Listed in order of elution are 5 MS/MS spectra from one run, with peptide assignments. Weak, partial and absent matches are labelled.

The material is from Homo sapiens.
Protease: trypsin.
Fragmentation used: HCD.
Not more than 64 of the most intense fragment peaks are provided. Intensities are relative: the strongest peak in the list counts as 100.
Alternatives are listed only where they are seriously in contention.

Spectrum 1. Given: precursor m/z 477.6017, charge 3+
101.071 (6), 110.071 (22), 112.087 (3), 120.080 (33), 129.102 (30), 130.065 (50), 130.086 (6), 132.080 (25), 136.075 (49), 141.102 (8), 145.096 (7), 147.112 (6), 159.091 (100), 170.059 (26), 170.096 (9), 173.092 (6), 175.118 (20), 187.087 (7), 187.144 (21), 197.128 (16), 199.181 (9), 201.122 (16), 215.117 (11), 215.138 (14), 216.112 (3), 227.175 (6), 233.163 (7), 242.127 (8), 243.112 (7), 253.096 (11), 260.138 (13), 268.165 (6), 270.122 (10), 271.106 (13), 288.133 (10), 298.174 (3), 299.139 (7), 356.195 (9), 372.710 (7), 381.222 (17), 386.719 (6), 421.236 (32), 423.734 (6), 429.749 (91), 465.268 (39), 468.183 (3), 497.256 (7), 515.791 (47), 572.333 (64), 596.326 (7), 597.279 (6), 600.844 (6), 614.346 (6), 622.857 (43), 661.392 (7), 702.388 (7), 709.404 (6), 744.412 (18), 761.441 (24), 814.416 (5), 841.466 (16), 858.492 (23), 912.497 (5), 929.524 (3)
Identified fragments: 175.118 is y1 +R; 761.441 is y6; 381.222 is y6 2+; 858.492 is y7 +P; 429.749 is y7 2+; 929.524 is y8 +A; 465.268 is y8 2+; 515.791 is y9 2+ +T; 572.333 is y10 2+ +L; 622.857 is y11 2+ +T; 288.133 is b2 +WT; 744.412 is y6-NH3; 372.710 is y6-NH3 2+; 841.466 is y7-NH3; 421.236 is y7-NH3 2+; 912.497 is y8-NH3; 614.346 is y11-NH3 2+; 270.122 is b2-H2O; 260.138 is a2; 145.096 is int(TA-CO); 173.092 is int(TA); 187.144 is int(TL-CO); 197.128 is int(TL-H2O); 215.138 is int(TL); 112.087 is imm R-NH3; 136.075 is imm Y; 159.091 is imm W
Best hit: WTLTAPPGYRLR [high]
Matched intensity: 63%; Protein: Mannan-binding lectin serine protease 2 (MASP2, O00187); Taxon: Homo sapiens; Precursor neutral mass: 1429.783 Da

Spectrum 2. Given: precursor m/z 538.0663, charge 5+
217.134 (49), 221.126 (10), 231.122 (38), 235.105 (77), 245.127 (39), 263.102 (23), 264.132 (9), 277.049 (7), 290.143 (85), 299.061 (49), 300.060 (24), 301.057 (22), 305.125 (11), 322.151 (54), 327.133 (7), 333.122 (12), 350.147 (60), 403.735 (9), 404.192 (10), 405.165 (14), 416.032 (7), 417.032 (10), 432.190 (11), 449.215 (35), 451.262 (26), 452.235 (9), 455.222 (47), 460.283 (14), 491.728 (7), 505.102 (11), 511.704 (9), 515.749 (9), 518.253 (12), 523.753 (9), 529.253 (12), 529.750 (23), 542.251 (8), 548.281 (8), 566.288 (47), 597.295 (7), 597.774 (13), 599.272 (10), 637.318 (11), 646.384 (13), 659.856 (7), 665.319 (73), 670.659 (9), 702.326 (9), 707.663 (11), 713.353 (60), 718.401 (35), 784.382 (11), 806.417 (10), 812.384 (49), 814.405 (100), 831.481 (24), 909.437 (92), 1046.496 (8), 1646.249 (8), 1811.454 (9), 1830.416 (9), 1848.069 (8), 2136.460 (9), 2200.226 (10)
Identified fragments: 290.143 is y2 +DR; 518.253 is y4 +LD; 665.319 is y5 +F; 812.384 is y6 +F; 909.437 is y7 +P; 455.222 is y7 2+; 1046.496 is y8 +H; 523.753 is y8 2+; 670.659 is y15 3+; 350.147 is b2 +WY; 449.215 is b3 +V; 548.281 is b4 +V; 322.151 is a2; 452.235 is int(WKH); 529.253 is int(HPFF)
Best hit: WYVVQTNYDRWKHPFFLDDR as its M+1 isotope [fairly high]
Matched intensity: 37%; Protein: Acid ceramidase (ASAH1, Q13510); Taxon: Homo sapiens; Precursor neutral mass: 2685.295 Da (M+1 peak)

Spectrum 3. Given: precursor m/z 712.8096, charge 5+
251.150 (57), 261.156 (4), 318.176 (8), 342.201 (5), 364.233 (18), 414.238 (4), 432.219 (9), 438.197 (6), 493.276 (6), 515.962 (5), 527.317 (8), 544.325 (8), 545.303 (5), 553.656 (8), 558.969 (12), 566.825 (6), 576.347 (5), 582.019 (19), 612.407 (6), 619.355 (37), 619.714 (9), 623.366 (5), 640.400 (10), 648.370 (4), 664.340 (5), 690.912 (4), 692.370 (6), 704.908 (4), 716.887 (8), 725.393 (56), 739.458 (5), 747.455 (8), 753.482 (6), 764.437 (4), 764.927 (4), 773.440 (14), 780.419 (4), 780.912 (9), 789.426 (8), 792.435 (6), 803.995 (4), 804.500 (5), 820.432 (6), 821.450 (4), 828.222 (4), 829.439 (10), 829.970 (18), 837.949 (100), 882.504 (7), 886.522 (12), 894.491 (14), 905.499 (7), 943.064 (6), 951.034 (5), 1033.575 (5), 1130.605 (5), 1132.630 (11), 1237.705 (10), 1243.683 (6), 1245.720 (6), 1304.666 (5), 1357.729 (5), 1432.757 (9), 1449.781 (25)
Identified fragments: 261.156 is y2 +NK; 318.176 is y3 +G; 432.219 is y4 +N; 545.303 is y5 +L; 692.370 is y6 +F; 1237.705 is y10; 619.355 is y10 2+; 1449.781 is y12 +PD; 725.393 is y12 2+; 789.426 is y13 2+ +Q; 837.949 is y14 2+ +P; 558.969 is y14 3+; 894.491 is y15 2+ +L; 951.034 is y16 2+ +L; 251.150 is b2 +LH; 364.233 is b3 +L; 493.276 is b4 +E; 664.340 is b6 +GN; 792.435 is b7 +K; 1033.575 is b9 +LQ; 566.825 is b10 2+ +V; 1245.720 is b11 +L; 623.366 is b11 2+; 773.440 is b14 2+ +GKD; 515.962 is b14 3+; 553.656 is b15 3+ +L; 886.522 is b16 2+ +L; 943.064 is b17 2+ +L; 1432.757 is y12-NH3; 716.887 is y12-NH3 2+; 780.419 is y13-H2O 2+; 780.912 is y13-NH3 2+; 829.439 is y14-NH3 2+; 764.437 is b14-H2O 2+; 764.927 is b14-NH3 2+; 342.201 is int(DLL); 438.197 is int(PQPD)
Best hit: LHLEGNKLQVLGKDLLLPQPDLRYLFLNGNK as its M+1 isotope [fairly high]
Matched intensity: 73%; Protein: Leucine-rich alpha-2-glycoprotein (LRG1, P02750); Taxon: Homo sapiens; Precursor neutral mass: 3559.012 Da (M+1 peak)

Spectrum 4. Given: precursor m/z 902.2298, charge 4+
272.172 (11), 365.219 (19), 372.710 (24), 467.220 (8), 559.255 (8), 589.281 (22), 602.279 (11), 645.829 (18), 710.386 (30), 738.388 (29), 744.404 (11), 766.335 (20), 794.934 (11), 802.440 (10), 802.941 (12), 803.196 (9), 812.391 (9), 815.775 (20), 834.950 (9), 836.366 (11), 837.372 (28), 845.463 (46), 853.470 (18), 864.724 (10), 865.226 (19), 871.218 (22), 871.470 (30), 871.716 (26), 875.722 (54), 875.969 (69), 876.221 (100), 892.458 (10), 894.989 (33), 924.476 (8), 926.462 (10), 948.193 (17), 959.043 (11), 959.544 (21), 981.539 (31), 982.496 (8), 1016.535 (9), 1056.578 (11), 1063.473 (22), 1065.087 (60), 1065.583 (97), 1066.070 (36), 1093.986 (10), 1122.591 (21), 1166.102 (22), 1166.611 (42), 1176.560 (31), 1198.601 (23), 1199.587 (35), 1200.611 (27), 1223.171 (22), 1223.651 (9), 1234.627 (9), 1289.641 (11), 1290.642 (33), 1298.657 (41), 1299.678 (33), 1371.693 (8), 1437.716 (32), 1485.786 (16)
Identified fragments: 744.404 is y7; 372.710 is y7 2+; 738.388 is y13 2+; 794.934 is y14 2+ +I; 845.463 is y15 2+ +T; 894.989 is y16 2+ +V; 959.043 is y17 2+ +K; 1016.535 is y18 2+ +D; 1065.087 is y19 2+ +P; 710.386 is y19 3+; 1122.591 is y20 2+ +D; 1166.102 is y21 2+ +S; 1066.070 is b19 2+; 1056.578 is y19-NH3 2+; 959.544 is y17 2+ isotope; 1065.583 is y19 2+ isotope; 1166.611 is y21 2+ isotope
Best hit: [Acetyl]-M[Oxidation]TMDKTGLLLLSDPDKVTIGLLFWDGRGEGLR [low] or [Acetyl]-MTM[Oxidation]DKTGLLLLSDPDKVTIGLLFWDGRGEGLR [low]
Localization is not certain.
Protein: Inter-alpha-trypsin inhibitor heavy chain H4 (ITIH4, Q14624); Taxon: Homo sapiens; Precursor neutral mass: 3604.890 Da

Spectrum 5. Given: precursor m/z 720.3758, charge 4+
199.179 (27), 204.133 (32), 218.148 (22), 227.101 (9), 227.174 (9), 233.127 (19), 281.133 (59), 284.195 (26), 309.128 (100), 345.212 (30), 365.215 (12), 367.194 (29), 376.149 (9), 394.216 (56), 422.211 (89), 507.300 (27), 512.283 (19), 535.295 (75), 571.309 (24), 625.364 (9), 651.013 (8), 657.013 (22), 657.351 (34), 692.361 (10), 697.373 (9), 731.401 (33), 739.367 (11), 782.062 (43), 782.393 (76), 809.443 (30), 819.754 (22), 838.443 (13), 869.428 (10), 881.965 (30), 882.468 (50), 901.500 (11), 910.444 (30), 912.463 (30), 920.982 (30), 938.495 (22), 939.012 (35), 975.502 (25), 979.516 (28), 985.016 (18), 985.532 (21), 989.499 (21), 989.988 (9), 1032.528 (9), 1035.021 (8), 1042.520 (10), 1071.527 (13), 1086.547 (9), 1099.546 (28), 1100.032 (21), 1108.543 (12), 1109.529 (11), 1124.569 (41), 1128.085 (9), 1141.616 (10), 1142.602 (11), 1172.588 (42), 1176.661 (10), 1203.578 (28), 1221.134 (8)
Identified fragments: 204.133 is y2 +GK; 367.194 is y3 +Y; 1141.616 is y9; 571.309 is y9 2+; 920.982 is y15 2+; 985.016 is y16 2+ +Q; 657.013 is y16 3+; 1042.520 is y17 2+ +D; 1172.588 is y19 2+ +PY; 782.062 is y19 3+; 819.754 is y20 3+ +L; 309.128 is b4; 422.211 is b5 +I; 535.295 is b6 +L; 910.444 is b9 +PYD; 869.428 is b16 2+; 1124.569 is y9-NH3; 281.133 is a4; 394.216 is a5; 507.300 is a6; 376.149 is int(PYD); 657.351 is y16 3+ isotope; 782.393 is y19 3+ isotope
Best hit: GGGHILPYDQPLRAFDMINRFIYGK [fairly high]
Matched intensity: 54%; Protein: Probable serine carboxypeptidase CPVL (CPVL, Q9H3G5); Taxon: Homo sapiens; Precursor neutral mass: 2877.474 Da
Likely also present: LGLLGDSVDIFKGIPFAAPTK, 3+, precursor 720.41. Ions: 284.195 is b3; 345.212 is y3; 731.401 is y7; 1176.661 is y11